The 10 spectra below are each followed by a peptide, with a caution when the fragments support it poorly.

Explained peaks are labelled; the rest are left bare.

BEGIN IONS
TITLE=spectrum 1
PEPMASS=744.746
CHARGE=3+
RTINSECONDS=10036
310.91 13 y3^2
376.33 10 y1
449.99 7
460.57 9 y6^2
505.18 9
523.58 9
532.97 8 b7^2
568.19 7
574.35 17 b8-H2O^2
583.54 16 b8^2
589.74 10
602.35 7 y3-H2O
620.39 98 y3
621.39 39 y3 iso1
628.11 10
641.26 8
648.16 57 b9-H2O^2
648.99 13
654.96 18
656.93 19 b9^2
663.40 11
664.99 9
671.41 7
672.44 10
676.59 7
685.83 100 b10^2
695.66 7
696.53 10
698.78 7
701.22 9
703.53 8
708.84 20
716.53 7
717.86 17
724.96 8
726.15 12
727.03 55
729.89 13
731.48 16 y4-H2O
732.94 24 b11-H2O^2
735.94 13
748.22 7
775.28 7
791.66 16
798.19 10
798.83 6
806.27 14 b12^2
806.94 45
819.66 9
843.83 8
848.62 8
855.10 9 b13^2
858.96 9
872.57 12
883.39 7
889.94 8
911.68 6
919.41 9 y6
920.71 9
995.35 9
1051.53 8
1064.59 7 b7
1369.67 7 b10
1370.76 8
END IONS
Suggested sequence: (+229.16)-AIFDQLM(+15.99)TFGIEPFK(+229.16) as its M+1 isotope, confident, 99%

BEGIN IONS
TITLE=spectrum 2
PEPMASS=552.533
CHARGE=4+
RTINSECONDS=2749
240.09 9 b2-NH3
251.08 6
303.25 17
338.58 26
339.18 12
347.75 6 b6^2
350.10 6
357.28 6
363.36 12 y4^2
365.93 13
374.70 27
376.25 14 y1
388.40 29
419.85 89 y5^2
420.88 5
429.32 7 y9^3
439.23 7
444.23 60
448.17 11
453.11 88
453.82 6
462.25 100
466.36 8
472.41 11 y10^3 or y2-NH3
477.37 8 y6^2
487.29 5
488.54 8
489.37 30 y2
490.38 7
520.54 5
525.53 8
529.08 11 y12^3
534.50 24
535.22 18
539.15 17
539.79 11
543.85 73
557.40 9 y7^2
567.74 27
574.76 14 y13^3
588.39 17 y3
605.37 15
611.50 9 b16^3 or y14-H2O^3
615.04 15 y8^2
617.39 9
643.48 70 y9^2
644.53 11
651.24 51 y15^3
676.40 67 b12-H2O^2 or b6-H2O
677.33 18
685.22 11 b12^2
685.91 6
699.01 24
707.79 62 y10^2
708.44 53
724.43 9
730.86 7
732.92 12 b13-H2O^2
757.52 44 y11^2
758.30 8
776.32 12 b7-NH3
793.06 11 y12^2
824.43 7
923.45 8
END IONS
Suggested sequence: QQTQHAVEGDC(+57.02)DIHVLK(+229.16), confident, 99%

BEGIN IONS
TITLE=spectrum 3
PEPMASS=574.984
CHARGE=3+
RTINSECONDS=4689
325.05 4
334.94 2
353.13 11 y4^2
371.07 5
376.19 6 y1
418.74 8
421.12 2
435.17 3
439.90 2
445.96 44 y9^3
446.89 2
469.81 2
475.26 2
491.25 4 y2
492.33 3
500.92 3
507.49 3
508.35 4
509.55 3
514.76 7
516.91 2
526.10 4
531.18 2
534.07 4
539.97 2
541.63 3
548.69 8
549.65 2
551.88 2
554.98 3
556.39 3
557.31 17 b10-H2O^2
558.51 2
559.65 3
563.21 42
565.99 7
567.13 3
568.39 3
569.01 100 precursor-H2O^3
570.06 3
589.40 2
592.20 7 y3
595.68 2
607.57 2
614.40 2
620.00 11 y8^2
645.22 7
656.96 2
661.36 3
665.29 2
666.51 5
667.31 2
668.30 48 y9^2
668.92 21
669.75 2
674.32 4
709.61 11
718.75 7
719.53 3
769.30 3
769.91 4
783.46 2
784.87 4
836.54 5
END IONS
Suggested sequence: QGTTPPIWHLTDK(+229.16), confident, 98%

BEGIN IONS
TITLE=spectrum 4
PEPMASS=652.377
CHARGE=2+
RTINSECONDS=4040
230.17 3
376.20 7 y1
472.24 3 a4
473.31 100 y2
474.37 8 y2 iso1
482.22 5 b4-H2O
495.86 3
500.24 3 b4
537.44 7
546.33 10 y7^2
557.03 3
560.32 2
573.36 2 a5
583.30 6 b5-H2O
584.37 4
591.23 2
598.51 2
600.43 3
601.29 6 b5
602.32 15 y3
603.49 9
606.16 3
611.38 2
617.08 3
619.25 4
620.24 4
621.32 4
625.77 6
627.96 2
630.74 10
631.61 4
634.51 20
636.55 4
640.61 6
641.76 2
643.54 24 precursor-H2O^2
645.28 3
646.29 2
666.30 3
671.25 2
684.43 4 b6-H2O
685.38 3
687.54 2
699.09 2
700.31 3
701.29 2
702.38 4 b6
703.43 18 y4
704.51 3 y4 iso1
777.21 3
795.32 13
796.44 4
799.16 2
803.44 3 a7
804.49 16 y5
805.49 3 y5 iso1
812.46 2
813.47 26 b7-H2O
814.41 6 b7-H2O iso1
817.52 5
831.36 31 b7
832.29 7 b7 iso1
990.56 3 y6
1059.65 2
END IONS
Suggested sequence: VITWTTEPK(+229.16), confident, 99%

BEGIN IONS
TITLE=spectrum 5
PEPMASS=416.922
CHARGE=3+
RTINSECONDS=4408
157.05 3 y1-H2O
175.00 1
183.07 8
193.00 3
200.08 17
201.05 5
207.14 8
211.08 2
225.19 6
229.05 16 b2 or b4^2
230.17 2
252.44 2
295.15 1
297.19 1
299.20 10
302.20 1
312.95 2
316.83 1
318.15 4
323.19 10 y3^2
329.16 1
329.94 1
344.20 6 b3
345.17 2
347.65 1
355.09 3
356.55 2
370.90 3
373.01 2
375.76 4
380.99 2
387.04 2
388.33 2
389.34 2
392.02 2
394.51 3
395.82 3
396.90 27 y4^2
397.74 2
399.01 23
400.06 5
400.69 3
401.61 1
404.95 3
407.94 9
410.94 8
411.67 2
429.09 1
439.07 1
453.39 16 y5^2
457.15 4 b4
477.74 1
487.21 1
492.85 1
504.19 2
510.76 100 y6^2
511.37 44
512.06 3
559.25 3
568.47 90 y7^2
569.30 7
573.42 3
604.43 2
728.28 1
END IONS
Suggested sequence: LDDLFLK(+229.16)R, confident, 99%

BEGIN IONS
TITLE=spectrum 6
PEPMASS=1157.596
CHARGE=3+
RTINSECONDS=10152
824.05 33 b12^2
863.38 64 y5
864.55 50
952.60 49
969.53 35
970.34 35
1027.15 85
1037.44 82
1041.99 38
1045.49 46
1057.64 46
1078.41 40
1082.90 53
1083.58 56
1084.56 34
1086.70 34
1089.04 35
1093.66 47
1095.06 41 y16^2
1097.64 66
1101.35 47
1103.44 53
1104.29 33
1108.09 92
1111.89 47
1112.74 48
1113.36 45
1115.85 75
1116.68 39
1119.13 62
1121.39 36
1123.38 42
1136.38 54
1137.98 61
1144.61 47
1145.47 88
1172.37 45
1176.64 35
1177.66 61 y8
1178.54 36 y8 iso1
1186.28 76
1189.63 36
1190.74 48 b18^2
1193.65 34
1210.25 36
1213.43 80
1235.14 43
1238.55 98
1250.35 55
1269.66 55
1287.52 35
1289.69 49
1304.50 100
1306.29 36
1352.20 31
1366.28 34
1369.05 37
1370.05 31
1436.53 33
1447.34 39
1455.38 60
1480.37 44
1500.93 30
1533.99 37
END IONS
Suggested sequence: (+229.16)-GFDALQYQEHLDYEIIQSLNPEFNK(+229.16) as its M+1 isotope, doubtful, 30%

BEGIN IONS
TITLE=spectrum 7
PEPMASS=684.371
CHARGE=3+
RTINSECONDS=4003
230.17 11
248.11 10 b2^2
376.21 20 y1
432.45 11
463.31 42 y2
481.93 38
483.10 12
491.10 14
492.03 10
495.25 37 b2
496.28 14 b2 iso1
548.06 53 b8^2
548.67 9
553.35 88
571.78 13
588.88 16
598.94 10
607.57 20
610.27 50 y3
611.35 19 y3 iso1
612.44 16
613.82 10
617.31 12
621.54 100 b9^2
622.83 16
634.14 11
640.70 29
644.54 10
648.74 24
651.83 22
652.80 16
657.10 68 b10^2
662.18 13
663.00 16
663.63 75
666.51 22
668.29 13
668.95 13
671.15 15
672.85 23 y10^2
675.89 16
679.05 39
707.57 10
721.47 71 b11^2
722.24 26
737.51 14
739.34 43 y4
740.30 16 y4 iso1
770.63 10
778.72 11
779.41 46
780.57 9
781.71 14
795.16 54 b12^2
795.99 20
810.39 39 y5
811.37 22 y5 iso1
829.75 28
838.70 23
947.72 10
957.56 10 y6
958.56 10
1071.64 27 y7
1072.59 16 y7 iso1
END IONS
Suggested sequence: K(+229.16)HPDSSVNFAEFSK(+229.16), leaning, 80%; alternatively (+229.16)-KHPDSSVNFAEFSK(+229.16), doubtful, 15%
Too few site-determining ions to place the modification firmly.

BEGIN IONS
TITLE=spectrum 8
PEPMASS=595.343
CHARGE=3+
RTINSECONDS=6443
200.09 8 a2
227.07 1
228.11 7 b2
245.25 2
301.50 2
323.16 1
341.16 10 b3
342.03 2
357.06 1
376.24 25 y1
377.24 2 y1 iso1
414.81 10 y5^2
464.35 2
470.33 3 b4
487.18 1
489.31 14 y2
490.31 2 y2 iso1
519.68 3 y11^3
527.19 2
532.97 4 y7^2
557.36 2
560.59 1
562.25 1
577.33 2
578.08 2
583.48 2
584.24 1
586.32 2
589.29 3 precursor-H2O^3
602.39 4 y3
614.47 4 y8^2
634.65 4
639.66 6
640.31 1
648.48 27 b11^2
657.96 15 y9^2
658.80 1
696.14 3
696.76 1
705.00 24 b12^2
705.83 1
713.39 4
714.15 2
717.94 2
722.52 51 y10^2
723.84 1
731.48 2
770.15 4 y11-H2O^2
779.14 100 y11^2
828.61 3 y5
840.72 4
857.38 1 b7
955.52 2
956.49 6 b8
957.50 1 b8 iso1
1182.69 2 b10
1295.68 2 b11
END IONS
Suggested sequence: NLLESYHVPELIK(+229.16), confident, 99%

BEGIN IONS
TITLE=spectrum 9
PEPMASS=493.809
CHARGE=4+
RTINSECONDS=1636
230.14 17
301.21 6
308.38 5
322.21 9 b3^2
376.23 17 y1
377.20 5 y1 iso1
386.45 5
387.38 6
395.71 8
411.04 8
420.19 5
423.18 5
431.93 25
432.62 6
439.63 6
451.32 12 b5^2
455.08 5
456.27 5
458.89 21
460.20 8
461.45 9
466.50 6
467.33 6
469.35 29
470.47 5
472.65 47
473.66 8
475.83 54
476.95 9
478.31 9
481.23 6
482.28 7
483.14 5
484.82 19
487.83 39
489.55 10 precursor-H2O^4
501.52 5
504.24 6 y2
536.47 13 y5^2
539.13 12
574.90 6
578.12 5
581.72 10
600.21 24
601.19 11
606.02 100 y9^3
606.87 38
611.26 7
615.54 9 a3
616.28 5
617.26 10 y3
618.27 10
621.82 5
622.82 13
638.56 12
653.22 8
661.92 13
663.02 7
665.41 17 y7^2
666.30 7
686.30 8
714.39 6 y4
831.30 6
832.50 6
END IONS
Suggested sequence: RK(+229.16)EEEK(+229.16)PLQK(+229.16), confident, 99%

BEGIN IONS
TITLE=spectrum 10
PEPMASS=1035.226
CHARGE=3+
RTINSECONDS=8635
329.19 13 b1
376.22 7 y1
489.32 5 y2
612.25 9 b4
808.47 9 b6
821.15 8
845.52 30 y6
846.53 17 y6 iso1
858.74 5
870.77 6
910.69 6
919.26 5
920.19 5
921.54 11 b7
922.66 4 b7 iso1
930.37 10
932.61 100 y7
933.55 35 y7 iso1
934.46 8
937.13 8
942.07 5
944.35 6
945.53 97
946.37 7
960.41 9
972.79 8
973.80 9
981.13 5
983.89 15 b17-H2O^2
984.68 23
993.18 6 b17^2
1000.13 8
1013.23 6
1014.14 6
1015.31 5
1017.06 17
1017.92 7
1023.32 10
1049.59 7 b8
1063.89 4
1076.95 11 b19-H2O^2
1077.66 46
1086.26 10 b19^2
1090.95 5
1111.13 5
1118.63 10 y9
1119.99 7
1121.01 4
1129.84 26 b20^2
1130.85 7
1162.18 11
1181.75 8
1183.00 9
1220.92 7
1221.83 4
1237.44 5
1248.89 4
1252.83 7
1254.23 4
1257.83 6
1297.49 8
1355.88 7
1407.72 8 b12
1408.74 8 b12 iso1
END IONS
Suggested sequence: (+229.16)-VPADPVLQDSGVDLDSFSVSPASTLK(+229.16) as its M+1 isotope, fairly confident, 90%

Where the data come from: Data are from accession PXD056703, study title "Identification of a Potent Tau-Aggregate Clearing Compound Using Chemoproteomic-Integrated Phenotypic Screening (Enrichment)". Organism of origin: Homo sapiens. Recorded for this sample: strain: SH-SY5Y; material: cell lysate; extract: streptavidin enrichment of probe-labelled proteins. Digestion was done with trypsin. Fragment spectra were generated by CID and measured on Orbitrap Fusion Lumos. MS2 resolution: low (0.5 m/z tolerance).